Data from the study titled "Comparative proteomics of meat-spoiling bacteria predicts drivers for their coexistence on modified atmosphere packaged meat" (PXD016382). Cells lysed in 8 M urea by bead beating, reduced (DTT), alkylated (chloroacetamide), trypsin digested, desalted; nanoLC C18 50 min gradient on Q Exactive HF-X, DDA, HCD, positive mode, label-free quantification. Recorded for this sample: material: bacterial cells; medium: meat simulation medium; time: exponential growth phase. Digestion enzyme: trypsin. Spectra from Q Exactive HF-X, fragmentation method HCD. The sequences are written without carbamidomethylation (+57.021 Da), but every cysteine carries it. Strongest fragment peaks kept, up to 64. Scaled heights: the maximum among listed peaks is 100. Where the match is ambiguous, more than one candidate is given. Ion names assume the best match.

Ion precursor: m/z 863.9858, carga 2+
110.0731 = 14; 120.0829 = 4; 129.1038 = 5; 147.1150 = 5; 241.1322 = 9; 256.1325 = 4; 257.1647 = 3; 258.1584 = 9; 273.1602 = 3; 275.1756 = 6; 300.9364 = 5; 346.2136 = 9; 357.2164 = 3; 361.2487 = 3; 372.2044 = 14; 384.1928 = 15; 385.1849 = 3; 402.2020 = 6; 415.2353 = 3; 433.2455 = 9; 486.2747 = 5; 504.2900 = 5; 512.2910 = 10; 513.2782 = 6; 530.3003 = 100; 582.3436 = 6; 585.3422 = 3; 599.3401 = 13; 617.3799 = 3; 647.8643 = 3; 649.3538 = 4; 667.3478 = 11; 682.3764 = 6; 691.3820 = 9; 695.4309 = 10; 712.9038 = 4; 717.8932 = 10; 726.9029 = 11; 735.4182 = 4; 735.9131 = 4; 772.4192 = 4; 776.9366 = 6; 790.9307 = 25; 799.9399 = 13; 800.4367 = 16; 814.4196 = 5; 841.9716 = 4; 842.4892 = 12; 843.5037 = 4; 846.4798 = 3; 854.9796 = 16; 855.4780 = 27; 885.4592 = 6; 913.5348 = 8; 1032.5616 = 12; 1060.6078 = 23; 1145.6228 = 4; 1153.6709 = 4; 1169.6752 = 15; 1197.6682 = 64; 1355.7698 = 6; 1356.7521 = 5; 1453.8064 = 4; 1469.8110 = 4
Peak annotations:
530.3003  y5
1197.6682  b10
855.4780  prec-NH3++
790.9307  b14++
1060.6078  b9
854.9796  prec-H2O++
1169.6752  a10
384.1928  PSAQ internal
372.2044  b3
110.0731  immonium H
599.3401  b10++
842.4892  b7
726.9029  b13++
695.4309  b6
717.8932  b13-H2O++
512.2910  y5-H2O
258.1584  b2
433.2455  y4
346.2136  y3
691.3820  b12++
241.1322  b2-NH3
913.5348  b8
582.3436  b5
1355.7698  y12
885.4592  y8
275.1756  y2
513.2782  y5-NH3
682.3764  b12-H2O++
129.1038  y1-H2O
147.1150  y1
649.3538  y6-H2O
1145.6228  y10
256.1325  PSA internal
120.0829  immonium F
1469.8110  y13
257.1647  y2-H2O
415.2353  y4-H2O
647.8643  b11++
Best match: TRNPIIFAFHPSAQK, probability 99%
PTMs: none; Monoisotopic mass: 1725.9315 Da; Share of listed intensity explained: 78%; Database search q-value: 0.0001; Observed mass: 1725.957 Da; Residues the ladder does not order: T1-R2, P4-I5